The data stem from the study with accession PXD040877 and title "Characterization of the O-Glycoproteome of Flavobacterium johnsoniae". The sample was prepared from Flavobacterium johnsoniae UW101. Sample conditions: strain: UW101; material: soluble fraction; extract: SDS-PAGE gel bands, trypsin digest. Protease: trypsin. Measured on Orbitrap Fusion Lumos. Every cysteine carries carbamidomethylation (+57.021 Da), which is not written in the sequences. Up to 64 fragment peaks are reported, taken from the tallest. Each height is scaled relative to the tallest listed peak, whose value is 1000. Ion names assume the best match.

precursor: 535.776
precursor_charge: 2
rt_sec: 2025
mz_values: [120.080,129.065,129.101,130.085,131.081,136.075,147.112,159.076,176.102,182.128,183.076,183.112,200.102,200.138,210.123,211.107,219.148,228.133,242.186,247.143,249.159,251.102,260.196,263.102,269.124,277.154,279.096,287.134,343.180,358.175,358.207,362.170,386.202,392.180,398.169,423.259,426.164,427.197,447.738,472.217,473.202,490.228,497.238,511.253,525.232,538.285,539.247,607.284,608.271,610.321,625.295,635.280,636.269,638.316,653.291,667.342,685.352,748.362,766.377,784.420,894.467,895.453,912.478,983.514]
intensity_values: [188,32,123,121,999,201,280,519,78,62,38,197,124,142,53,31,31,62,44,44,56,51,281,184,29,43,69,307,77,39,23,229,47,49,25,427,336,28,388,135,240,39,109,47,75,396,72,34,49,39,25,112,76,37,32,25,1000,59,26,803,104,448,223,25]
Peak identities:
y1 +K: 147.112
y2 +L: 260.196
y3 +Y: 423.259
y4 +D: 538.285
y5 +F: 685.352
y5++: 343.180
y6 +V: 784.420
y7 +Q: 912.478
y8 +A: 983.514
b2 +SA: 159.076
b3 +Q: 287.134
b4 +V: 386.202
y1-H2O: 129.101
y1-NH3: 130.085
y2-H2O: 242.186
y5-H2O: 667.342
y7-H2O: 894.467
y7-NH3: 895.453
y7-H2O++: 447.738
b3-H2O: 269.124
a2: 131.081
a4: 358.207
internal AQ: 200.102
internal QV-CO: 200.138
internal VF-CO: 219.148
internal QV: 228.133
internal VF: 247.143
internal YL-CO: 249.159
internal DY-CO: 251.102
internal FD: 263.102
internal YL: 277.154
internal DY: 279.096
internal VFD: 362.170
internal DYL: 392.180
internal FDY: 426.164
internal QVFD: 490.228
internal VFDY: 525.232
internal FDYL: 539.247
immonium F: 120.080
immonium Y: 136.075
Best match: SAQVFDYLK, probability 99%
Modifications: none
Share of listed intensity explained: 84%
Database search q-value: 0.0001
Protein: Dihydrolipoyl dehydrogenase (Fjoh_4676, A5FAU2)
Position in protein: 54-62